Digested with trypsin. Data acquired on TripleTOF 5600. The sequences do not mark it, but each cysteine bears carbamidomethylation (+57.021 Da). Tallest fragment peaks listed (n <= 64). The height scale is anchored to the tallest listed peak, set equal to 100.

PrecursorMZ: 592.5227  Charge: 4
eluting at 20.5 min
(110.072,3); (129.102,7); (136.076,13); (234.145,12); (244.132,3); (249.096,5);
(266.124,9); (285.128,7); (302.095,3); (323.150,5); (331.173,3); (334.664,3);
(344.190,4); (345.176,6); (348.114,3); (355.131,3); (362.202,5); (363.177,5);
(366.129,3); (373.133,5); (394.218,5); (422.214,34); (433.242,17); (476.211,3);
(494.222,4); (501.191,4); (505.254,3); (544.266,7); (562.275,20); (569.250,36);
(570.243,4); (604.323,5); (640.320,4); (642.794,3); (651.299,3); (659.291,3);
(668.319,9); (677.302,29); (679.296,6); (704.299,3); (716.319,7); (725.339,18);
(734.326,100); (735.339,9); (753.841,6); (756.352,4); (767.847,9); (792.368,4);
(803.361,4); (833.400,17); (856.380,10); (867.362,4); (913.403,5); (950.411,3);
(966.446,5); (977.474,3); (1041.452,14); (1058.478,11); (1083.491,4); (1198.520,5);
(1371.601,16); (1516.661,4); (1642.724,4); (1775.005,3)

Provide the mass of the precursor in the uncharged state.
Take the m/z, subtract 1.00728, multiply what remains by 4, and you get 2366.062 Da.

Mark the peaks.
234.15 y2, 362.20 y3, 433.24 y4, 562.28 y5, 677.30 y6, 734.33 y7, 833.40 y8, 1083.49 y10, 1198.52 y11, 756.35 y14++, 1642.72 y15, 266.12 b2, 323.15 b3, 422.21 b4, 569.25 b5, 285.13 b5++, 668.32 b6, 334.66 b6++, 725.34 b7, 363.18 b7++, 856.38 b8, 913.40 b9, 1041.45 b10, 642.79 b12++, 1371.60 b13, 767.85 b14++, 129.10 y1-H2O, 344.19 y3-H2O, 345.18 y3-NH3, 544.27 y5-H2O, 659.29 y6-H2O, 716.32 y7-H2O, 249.10 b2-NH3, 505.25 b5-CH4SO, 604.32 b6-CH4SO, 651.30 b6-NH3, 1516.66 b14-H2O, 1058.48 b20-H2O++, 394.22 a4, 640.32 a6, 366.13 internal DSY, 373.13 internal GDEA, 494.22 internal KDSY, 110.07 imm(H), 136.08 imm(Y)

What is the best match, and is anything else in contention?
HQGVM[+15.9949]VGMGQKDSYVGDEAQSK
Match probability: 0.99

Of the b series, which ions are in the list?
b2, b3, b4, b5, b6, b7, b8, b9, b10, b12, b13 and b14.

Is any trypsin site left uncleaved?
1 skipped, after K11.